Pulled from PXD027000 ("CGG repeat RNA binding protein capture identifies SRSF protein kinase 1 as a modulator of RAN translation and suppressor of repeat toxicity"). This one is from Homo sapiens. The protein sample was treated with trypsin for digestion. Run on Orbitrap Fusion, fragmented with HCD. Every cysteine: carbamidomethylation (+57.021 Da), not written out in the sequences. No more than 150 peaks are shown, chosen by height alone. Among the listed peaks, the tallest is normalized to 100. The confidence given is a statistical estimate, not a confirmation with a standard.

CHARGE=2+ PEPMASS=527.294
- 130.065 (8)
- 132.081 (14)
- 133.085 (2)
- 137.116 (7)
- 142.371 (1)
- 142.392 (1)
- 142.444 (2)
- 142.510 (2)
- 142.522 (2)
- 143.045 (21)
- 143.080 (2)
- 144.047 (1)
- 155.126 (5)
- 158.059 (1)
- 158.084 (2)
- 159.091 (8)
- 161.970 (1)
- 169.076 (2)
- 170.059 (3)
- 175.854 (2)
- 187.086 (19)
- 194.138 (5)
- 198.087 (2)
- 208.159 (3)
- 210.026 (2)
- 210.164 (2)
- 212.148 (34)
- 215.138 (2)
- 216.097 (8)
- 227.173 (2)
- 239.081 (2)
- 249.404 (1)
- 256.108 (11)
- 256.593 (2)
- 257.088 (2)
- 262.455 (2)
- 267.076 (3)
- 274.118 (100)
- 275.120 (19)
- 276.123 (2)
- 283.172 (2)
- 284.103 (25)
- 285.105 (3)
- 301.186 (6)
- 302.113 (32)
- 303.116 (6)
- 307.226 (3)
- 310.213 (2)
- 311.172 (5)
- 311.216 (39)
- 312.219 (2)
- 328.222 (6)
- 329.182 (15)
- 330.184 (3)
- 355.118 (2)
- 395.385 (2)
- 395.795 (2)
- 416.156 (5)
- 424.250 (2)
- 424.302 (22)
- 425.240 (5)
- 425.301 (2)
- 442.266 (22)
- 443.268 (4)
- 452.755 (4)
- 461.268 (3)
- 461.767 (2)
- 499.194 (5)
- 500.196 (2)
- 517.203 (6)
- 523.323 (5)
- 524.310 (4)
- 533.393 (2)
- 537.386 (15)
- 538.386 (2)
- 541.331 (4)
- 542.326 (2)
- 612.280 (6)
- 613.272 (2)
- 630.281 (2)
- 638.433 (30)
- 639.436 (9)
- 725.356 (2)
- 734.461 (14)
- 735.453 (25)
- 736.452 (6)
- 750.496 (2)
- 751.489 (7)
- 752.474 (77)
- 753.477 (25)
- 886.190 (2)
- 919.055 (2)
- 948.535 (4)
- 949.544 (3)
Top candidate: DWNTLIVGK[+8.0142] (confidence 99%)
Elemental formula: C42[13C]6H76N10[15N]2O14; Monoisotopic mass: 1052.5746 Da; Intensity explained: 77%; Protein match: Protein arginine N-methyltransferase 5 (PRMT5, O14744); Residues: 77-85; Order taken from the database: D1-W2
Marked peaks:
y1-H2O	137.116
y1	155.126
Imm-W	159.091
y2-H2O	194.138
int NT-H2O	198.087
y2	212.148
int TL	215.138
int NT	216.097
int LI	227.173
a2	274.118
a2 iso1	275.120
a2 iso2	276.123
b2-H2O	284.103
b2-H2O iso1	285.105
b2	302.113
b2 iso1	303.116
int TLI-H2O	310.213
int NTL-H2O	311.172
y3	311.216
y3 iso1	312.219
int TLI	328.222
int NTL	329.182
int NTL iso1	330.184
b3	416.156
y4	424.302
int NTLI	442.266
int NTLI iso1	443.268
y8-NH3++	461.268
y8-NH3++ iso1	461.767
b4-H2O	499.194
b4-H2O iso1	500.196
b4	517.203
y5	537.386
y5 iso1	538.386
b5-H2O	612.280
b5	630.281
y6	638.433
y6 iso1	639.436
b6-H2O	725.356
y7-H2O	734.461
y7-NH3	735.453
y7-NH3 iso1	736.452
y7	752.474
y7 iso1	753.477